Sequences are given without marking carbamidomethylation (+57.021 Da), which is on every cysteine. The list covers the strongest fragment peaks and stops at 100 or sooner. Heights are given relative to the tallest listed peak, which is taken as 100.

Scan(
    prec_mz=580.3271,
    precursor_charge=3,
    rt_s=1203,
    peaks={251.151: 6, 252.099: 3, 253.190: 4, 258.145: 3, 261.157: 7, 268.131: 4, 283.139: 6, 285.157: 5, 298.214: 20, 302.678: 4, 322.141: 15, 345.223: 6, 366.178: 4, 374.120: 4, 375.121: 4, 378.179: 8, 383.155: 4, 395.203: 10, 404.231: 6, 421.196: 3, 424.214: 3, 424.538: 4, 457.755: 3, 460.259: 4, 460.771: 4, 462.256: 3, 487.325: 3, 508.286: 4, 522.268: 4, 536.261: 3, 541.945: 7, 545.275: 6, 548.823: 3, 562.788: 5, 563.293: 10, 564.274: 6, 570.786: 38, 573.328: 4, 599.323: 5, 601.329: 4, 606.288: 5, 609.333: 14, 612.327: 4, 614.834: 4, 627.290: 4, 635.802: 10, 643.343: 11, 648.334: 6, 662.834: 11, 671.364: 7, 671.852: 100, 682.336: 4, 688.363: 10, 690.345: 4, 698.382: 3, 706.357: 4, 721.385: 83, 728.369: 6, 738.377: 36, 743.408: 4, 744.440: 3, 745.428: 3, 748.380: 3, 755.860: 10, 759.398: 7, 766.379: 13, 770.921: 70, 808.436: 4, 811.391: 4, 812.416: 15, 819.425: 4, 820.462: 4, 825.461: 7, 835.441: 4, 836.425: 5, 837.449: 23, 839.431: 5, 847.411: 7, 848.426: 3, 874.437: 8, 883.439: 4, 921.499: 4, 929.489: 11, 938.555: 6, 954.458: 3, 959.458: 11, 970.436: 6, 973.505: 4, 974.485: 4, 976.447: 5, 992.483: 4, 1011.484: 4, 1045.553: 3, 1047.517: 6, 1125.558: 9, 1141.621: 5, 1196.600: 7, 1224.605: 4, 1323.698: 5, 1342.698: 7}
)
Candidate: VVVVGGSPAVREELEAK
How sure: probable, 90%
Chemical formula: C76H131N21O25 | Calculated mass: 1737.9625 Da | Precursor mass error: -1.7 ppm | Explained intensity: 34% | Cleavages seen: 7 of 16 | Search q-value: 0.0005 | Protein: DUF2325 domain-containing protein (MXAN_2573, Q1D981) | Precursor neutral mass: 1737.959 Da | Residues the ladder does not order: P8-K17
Identified fragments: 671.852 y13++, 721.385 y14++, 770.921 y15++, 298.214 b3, 643.343 y12++, 1342.698 y13, 1141.621 y10, 820.462 y16++, 614.834 y11++

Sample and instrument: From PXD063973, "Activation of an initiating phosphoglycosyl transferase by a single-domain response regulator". Source species: Myxococcus xanthus DK 1622. Experimental condition: strain: DK1622 background; material: cells. Digestion: trypsin. Acquired on Orbitrap Exploris 480 with HCD.